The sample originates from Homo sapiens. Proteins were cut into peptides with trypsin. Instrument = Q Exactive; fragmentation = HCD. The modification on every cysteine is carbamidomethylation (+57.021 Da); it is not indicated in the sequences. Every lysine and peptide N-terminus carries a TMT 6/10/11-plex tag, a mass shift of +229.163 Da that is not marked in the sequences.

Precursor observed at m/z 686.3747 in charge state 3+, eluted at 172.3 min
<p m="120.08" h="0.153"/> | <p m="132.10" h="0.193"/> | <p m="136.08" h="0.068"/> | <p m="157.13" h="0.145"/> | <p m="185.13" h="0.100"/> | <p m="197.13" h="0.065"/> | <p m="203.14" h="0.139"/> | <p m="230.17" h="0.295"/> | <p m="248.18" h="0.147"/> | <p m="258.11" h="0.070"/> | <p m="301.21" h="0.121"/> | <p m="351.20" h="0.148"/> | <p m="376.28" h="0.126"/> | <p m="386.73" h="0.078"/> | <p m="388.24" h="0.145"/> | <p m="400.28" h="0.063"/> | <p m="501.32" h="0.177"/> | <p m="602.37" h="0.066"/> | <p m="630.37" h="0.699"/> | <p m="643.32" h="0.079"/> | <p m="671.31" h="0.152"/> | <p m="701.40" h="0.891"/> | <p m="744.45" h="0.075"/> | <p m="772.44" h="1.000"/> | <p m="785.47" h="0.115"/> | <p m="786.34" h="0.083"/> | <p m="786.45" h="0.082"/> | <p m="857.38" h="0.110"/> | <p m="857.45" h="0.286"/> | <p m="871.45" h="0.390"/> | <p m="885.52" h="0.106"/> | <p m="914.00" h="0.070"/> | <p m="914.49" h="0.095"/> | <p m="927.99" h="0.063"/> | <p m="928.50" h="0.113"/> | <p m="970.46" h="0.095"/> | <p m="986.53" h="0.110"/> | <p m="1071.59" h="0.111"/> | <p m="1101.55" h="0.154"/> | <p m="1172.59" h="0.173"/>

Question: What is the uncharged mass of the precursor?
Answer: The value is 2056.102 Da, the product of (m/z − 1.00728) and 3.

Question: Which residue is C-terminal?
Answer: Leucine or isoleucine, symbol L/I.

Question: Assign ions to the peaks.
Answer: 132.10 y1 +I | 203.14 y2 +A | 786.45 y7 | 986.53 y9 +AE | 1101.55 y10 +D | 1172.59 y11 +A | 301.21 b1 +A | 388.24 b2 +S | 501.32 b3 +L | 630.37 b4 +E | 701.40 b5 +A | 772.44 b6 +A | 885.52 b7 +I | 1071.59 b9 +AD | 871.45 b15^2 | 927.99 b16^2 +L | 185.13 y2-18 | 602.37 a4 | 744.45 a6 | 258.11 EQ internal | 230.17 tag ion | 928.50 b16^2 isotope

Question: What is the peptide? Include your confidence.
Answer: ASLEAAIADAEQRGELAI
P(correct): 0.99
Competing matches: none found

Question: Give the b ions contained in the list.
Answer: b1, b2, b3, b4, b5, b6, b7, b9, b15 and b16.

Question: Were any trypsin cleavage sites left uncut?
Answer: 1, on the C-terminal side of R13.

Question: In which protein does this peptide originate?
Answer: Keratin, type II cytoskeletal 8 (KRT8, P05787), residues 329 to 346.